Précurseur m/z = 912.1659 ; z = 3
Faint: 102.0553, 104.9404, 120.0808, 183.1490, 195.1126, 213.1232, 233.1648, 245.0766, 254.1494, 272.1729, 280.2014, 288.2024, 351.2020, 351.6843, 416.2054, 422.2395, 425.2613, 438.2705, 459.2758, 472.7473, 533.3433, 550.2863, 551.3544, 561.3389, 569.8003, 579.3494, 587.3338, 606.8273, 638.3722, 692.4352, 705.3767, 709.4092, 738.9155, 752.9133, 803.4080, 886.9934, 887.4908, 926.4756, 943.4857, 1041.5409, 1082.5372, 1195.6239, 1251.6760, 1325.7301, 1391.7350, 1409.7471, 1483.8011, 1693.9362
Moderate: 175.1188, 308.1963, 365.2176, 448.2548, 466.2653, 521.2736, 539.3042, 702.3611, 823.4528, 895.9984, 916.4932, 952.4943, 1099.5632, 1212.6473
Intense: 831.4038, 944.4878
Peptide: [+229.1629]-TQQDELPPLGTIIFENAVNHLR
Confidence in the match: confident
Other contenders: none
Mods: a TMT 6/10/11-plex tag on the N-terminus; Theoretical neutral mass: 2733.4653 Da; Precursor error: +3.9 ppm; Share of listed intensity explained: 79%; Backbone bonds with an ion: 18 of 21
Annotated peaks: imm E (102.0553), imm F (120.0808), y1 (175.1188), PP internal (195.1126), DE internal (245.0766), y2 (288.2024), LPP internal (308.1963), PPLG internal (365.2176), y3 (425.2613), b2 (459.2758), PPLGT internal (466.2653), y4 (539.3042), y9(2+) (550.2863), PPLGTI internal (579.3494), b3 (587.3338), y10(2+) (606.8273), y5 (638.3722), b4 (702.3611), y12-NH3(2+) (705.3767), y6 (709.4092), a5 (803.4080), y7 (823.4528), b5 (831.4038), y16-H2O(2+) (886.9934), y16-NH3(2+) (887.4908), y16(2+) (895.9984), a6 (916.4932), b6-H2O (926.4756), b6 (944.4878), y8 (952.4943), b7 (1041.5409), y9-NH3 (1082.5372), y9 (1099.5632), y10-NH3 (1195.6239), y10 (1212.6473), b9 (1251.6760), y11 (1325.7301), b11-H2O (1391.7350), b11 (1409.7471), y13 (1483.8011), y15 (1693.9362)

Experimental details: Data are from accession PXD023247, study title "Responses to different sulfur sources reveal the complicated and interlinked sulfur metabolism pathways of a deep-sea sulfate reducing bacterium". The sample material stems from Oceanidesulfovibrio marinus. Sample details: run type: fraction series; strain: CS1; material: cells. Protein digestion was performed with trypsin. The instrument was Q Exactive Plus, and the fragmentation method was HCD.